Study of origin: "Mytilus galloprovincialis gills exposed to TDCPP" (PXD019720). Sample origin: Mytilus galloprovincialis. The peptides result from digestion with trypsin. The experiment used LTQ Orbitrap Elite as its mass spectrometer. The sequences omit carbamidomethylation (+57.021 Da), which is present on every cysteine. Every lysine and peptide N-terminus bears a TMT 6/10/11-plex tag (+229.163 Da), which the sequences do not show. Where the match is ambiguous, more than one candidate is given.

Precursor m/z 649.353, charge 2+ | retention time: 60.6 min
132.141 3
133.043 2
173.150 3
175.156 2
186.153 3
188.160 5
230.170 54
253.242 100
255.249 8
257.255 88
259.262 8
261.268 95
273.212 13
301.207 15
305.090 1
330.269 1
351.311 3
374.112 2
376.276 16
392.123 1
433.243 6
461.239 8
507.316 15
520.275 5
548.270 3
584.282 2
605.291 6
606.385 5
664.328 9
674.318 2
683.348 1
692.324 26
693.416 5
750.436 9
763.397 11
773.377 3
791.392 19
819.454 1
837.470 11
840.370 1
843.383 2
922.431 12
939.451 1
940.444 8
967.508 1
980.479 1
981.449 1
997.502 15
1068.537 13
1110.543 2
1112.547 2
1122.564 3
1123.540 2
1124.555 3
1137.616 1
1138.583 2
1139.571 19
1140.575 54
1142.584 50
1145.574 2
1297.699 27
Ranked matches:
- ACSGSVMK	99%
Calculated mass: 1296.6936 Da; Matched intensity: 38%; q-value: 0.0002; Protein: EGF-like domain-containing protein (MGAL_10B061078, A0A8B6FHI8); Organism: Mytilus galloprovincialis; Neutral mass: 1296.691 Da
Fragment annotation: whole tag 230.17 | precursor 1297.70 | b5 692.32 | b6 791.39 | y1 376.28 | y2 507.32 | y7 997.50 | b1 301.21 | a1 273.21 | b7 922.43 | y6 837.47 | a6 763.40 | a5 664.33 | y5 750.44 | b2 461.24 | a2 433.24 | b4 605.29 | y3 606.39 | a3 520.28 | y4 693.42 | b3 548.27 | b6-H2O 773.38 | b5-H2O 674.32 | Imm-C(cam) 133.04 | CSGS internal 392.12 | y6-H2O 819.45 | y7-NH3 980.48 | CSG internal 305.09